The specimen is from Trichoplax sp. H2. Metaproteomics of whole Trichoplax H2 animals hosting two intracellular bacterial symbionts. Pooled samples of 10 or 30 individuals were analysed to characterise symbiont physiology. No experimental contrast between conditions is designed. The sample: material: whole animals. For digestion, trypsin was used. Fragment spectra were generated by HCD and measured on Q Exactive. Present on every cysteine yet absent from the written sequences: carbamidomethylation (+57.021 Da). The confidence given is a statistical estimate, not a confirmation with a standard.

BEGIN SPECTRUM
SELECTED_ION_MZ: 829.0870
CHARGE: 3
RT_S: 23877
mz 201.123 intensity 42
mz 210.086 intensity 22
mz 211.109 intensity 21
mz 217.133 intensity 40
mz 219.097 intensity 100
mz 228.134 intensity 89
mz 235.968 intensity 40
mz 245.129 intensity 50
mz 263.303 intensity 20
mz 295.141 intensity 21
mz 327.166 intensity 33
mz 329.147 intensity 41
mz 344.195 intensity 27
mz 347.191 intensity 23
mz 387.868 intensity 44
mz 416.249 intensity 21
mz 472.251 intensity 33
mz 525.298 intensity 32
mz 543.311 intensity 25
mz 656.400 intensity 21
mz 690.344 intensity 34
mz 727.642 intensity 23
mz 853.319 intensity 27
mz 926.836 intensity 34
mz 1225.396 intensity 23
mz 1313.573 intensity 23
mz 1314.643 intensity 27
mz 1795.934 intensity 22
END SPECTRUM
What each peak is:
mz,ion
219.10,y2
690.34,y6
543.31,b6
656.40,b7
1795.93,b18
329.15,y3-H2O
327.17,b4-H2O
525.30,b6-H2O
344.20,int(PFV)
Peptide candidates:
1. GTSVVVISPNDGIEEIANPFVQAE | 0.60
Observed mass: 2484.239 Da